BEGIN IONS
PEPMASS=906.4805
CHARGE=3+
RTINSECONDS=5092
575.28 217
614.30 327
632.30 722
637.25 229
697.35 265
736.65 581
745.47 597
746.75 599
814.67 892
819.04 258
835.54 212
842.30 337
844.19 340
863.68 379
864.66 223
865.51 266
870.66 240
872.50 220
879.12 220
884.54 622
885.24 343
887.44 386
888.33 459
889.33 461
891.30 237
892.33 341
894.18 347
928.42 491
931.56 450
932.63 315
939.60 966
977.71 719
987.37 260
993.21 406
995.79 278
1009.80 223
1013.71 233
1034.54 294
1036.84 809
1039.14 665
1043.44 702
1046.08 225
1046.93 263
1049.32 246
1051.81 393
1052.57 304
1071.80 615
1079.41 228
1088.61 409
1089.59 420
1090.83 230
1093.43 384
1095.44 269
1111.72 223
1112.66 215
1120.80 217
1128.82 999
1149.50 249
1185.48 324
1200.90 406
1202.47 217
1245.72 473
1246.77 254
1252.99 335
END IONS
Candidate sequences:
1) VLTFALSEEVRPQ[+0.9840]DTVSVIGGVAGGSK - 0.70
2) VLTFALSEEVRPQDTVSVIGGVAGGSK picked at isotope +1 - 0.10
3) something unlisted - 0.20
Observed mass: 2716.420 Da
Explained peaks (best match): 632.30 = y8 | 745.47 = y9 | 736.65 = b13++ | 1245.72 = b11 | 931.56 = y11 | 1089.59 = b10 | 894.18 = b16++ | 932.63 = y11 13C | 1034.54 = b19-H2O++ | 987.37 = b18++ | 575.28 = y7 | 835.54 = b15-H2O++

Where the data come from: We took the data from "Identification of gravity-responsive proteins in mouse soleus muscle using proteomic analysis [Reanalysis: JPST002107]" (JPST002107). The sample was obtained from Mus musculus. The peptides come from proteins digested with trypsin. How were the spectra acquired? On LTQ Orbitrap Elite, using CID. Fragments were measured at unit resolution, so match them within 0.5 m/z.